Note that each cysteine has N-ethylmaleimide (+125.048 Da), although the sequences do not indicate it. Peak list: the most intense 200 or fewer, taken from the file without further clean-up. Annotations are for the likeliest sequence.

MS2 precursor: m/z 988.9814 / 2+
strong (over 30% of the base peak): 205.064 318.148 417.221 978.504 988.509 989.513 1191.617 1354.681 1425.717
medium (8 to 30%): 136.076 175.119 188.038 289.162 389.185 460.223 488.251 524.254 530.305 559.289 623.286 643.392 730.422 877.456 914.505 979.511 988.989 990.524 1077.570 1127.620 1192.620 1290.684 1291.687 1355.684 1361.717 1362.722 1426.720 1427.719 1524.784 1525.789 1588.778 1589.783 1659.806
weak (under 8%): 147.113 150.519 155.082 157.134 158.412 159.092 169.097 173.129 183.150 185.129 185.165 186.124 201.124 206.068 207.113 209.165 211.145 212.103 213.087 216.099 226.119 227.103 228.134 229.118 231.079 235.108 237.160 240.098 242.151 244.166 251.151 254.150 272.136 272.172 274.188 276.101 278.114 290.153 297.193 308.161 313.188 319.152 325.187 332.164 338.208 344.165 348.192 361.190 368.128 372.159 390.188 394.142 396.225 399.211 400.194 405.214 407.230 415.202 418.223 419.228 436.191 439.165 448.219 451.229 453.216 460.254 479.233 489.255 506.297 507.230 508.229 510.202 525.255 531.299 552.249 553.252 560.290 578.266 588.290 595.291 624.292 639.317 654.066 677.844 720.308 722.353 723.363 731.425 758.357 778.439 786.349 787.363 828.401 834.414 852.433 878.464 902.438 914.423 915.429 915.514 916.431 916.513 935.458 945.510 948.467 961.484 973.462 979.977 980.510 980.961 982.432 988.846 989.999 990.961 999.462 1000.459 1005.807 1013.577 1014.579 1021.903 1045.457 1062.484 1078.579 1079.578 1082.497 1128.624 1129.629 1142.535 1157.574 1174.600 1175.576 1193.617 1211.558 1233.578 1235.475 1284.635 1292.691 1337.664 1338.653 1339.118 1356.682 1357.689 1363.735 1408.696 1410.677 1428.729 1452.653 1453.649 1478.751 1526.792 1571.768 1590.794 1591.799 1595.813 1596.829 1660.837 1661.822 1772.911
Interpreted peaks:
| m/z | ion |
|---|---|
| 175.119 | y1 +R |
| 289.162 | y2 +N |
| 417.221 | y3 +Q |
| 530.305 | y4 +I |
| 643.392 | y5 +L |
| 730.422 | y6 +S |
| 877.456 | y7 +M(ox) |
| 978.504 | y8 +T |
| 1077.570 | y9 +V |
| 1191.617 | y10 +N |
| 1354.681 | y11 +Y |
| 677.844 | y11++ |
| 1425.717 | y12 +A |
| 1588.778 | y13 +Y |
| 1659.806 | y14 +A |
| 1772.911 | y15 +L |
| 205.064 | b2 +GM(ox) |
| 318.148 | b3 +L |
| 389.185 | b4 +A |
| 552.249 | b5 +Y |
| 623.286 | b6 +A |
| 786.349 | b7 +Y |
| 999.462 | b9 +NV |
| 272.136 | y2-NH3 |
| 399.211 | y3-H2O |
| 400.194 | y3-NH3 |
| 914.505 | y8-CH4SO |
| 961.484 | y8-NH3 |
| 1013.577 | y9-CH4SO |
| 1127.620 | y10-CH4SO |
| 1174.600 | y10-NH3 |
| 1290.684 | y11-CH4SO |
| 1337.664 | y11-NH3 |
| 1361.717 | y12-CH4SO |
| 1408.696 | y12-NH3 |
| 1524.784 | y13-CH4SO |
| 1595.813 | y14-CH4SO |
| 254.150 | b3-CH4SO |
| 325.187 | b4-CH4SO |
| 488.251 | b5-CH4SO |
| 559.289 | b6-CH4SO |
| 722.353 | b7-CH4SO |
| 935.458 | b9-CH4SO |
| 982.432 | b9-NH3 |
| 1082.497 | b10-H2O |
| 290.153 | a3 |
| 361.190 | a4 |
| 524.254 | a5 |
| 595.291 | a6 |
| 758.357 | a7 |
| 979.977 | prec-H2O++ |
| 988.989 | prec++ |
| 157.134 | internal LA-CO |
| 173.129 | internal VT-CO |
| 185.129 | internal LA |
| 201.124 | internal VT |
| 207.113 | internal AY-CO |
| 235.108 | internal AY |
| 242.151 | internal IQ |
| 278.114 | internal YN |
| 332.164 | internal M(ox)LA |
| 348.192 | internal LAY |
| 419.228 | internal LAYA |
| 448.219 | internal AYNV |
| 136.076 | imm(Y) |
| 206.068 | b2 isotope |
| 319.152 | b3 isotope |
| 390.188 | b4 isotope |
| 418.223 | y3 isotope |
| 489.255 | b5-CH4SO isotope |
| 525.255 | a5 isotope |
| 553.252 | b5 isotope |
| 560.290 | b6-CH4SO isotope |
| 624.292 | b6 isotope |
| 723.363 | b7-CH4SO isotope |
| 731.425 | y6 isotope |
| 878.464 | y7 isotope |
| 915.514 | y8-CH4SO isotope |
| 916.513 | y8-CH4SO 2nd isotope |
| 979.511 | y8 isotope |
| 980.510 | y8 2nd isotope |
| 1000.459 | b9 isotope |
| 1014.579 | y9-CH4SO isotope |
| 1078.579 | y9 isotope |
| 1079.578 | y9 2nd isotope |
| 1128.624 | y10-CH4SO isotope |
| 1129.629 | y10-CH4SO 2nd isotope |
| 1192.620 | y10 isotope |
| 1193.617 | y10 2nd isotope |
| 1291.687 | y11-CH4SO isotope |
| 1292.691 | y11-CH4SO 2nd isotope |
| 1355.684 | y11 isotope |
| 1356.682 | y11 2nd isotope |
| 1357.689 | y11 3rd isotope |
| 1362.722 | y12-CH4SO isotope |
| 1363.735 | y12-CH4SO 2nd isotope |
| 1426.720 | y12 isotope |
| 1427.719 | y12 2nd isotope |
| 1428.729 | y12 3rd isotope |
| 1525.789 | y13-CH4SO isotope |
| 1526.792 | y13-CH4SO 2nd isotope |
| 1589.783 | y13 isotope |
| 1590.794 | y13 2nd isotope |
| 1591.799 | y13 3rd isotope |
| 1596.829 | y14-CH4SO isotope |
Likeliest peptide: GM(ox)LAYAYNVTM(ox)SLIQNR
Chance of being right: 0.99
Modified residues: oxidation on M2 and oxidation on M11 | Molecular formula: C85H137N23O27S2 | Theoretical neutral mass: 1975.9496 Da | Precursor mass error: -0.7 ppm | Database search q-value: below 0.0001 | Source protein: 26S proteasome non-ATPase regulatory subunit 1 (Rpn2, Q9V3P6) | Neutral mass: 1975.948 Da | Stretches of unproven order: G1-M2

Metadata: organism=Drosophila melanogaster. The sample: strain: S2R+; material: cells; genotype: control knockdown (lacZ dsRNA). The proteins underwent trypsin digestion. Instrument and fragmentation method: Q Exactive Plus, HCD.